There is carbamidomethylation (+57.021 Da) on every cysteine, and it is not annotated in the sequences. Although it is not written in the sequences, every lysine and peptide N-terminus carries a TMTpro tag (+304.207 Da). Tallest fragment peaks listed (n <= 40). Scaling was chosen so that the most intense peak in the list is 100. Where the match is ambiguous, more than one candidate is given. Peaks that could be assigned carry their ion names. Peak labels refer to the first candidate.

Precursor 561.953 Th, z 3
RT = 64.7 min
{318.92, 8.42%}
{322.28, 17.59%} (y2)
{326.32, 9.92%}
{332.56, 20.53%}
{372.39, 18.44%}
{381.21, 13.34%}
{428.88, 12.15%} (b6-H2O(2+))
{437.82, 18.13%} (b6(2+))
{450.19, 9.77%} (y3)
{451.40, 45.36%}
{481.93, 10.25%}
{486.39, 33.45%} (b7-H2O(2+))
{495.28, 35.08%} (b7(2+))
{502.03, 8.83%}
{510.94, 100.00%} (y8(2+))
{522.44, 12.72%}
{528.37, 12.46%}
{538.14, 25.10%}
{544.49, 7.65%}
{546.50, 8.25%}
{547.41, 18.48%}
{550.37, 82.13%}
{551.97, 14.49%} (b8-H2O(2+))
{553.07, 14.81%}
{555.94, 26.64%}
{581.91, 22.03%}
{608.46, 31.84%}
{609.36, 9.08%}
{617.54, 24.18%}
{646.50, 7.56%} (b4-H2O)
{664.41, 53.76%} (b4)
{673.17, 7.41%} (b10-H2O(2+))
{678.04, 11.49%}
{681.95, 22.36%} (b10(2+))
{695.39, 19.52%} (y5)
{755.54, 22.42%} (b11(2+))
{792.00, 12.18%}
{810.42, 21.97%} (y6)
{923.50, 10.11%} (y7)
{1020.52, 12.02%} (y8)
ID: SGNTPLDMNQFR (confident, 99%)
Modifications: only the fixed ones; Chemical formula: C65[13C]7H115N19[15N]2O23S; Monoisotopic mass: 1682.8371 Da; Intensity explained: 48%; Bonds covered: 7 of 11; Protein's organism: Mus musculus; Observed mass: 1682.837 Da; Stretches of unproven order: S1-T4, M8-N9

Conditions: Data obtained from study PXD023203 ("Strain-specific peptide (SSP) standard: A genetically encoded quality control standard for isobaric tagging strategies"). The sample was prepared from Mus musculus. Sample conditions: material: liver; mixed channels: liver from 8 mouse strains (129S1/SvImJ, A/J, C57BL/6J, CAST/EiJ, NOD/ShiLtJ, NZO/HlLtJ, PWK/PhJ, WSB/EiJ). Digestion was done with trypsin. Measured on Orbitrap Eclipse (CID). Fragment m/z values are accurate only to about 0.5.